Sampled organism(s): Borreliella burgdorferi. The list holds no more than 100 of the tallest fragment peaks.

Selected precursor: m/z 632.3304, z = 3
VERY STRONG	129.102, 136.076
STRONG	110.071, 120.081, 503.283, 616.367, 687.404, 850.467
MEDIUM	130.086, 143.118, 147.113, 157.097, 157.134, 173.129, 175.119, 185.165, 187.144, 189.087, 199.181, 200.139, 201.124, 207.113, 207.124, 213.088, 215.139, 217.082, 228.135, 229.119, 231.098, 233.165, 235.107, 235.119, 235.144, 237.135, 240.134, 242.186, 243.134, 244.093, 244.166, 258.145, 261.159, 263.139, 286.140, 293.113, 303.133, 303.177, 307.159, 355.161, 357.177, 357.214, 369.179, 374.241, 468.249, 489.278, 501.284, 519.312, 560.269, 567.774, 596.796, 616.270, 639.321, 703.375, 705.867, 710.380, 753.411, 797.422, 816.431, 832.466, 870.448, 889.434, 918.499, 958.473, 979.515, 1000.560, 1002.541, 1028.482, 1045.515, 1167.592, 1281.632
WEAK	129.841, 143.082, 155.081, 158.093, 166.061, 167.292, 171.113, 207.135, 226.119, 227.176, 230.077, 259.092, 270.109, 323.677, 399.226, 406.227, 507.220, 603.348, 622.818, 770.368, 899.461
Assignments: 147.113: y(1) +K; 374.241: y(3) +NL; 503.283: y(4) +E; 616.367: y(5) +I; 687.404: y(6) +A; 850.467: y(7) +Y; 979.515: y(8) +E; 1167.592: y(10) +ST; 705.867: y(12) 2+ +KN[+0.9840]; 870.448: y(15) 2+ +ESI; 1045.515: b(9); 129.102: y(1)-H2O; 130.086: y(1)-NH3; 242.186: y(2)-H2O; 357.214: y(3)-NH3; 710.380: b(6)-H2O; 1028.482: b(9)-NH3; 357.177: internal IEN; 136.076: Y immonium
Ranking:
#1 [+42.0106]-LESIKN[+0.9840]STEYAIENLK (65%)
#2 [+42.0106]-LESIKNSTEYAIENLK picked at isotope +1 (35%)
A deamidated peptide is hard to tell from a heavier isotope of the unmodified one.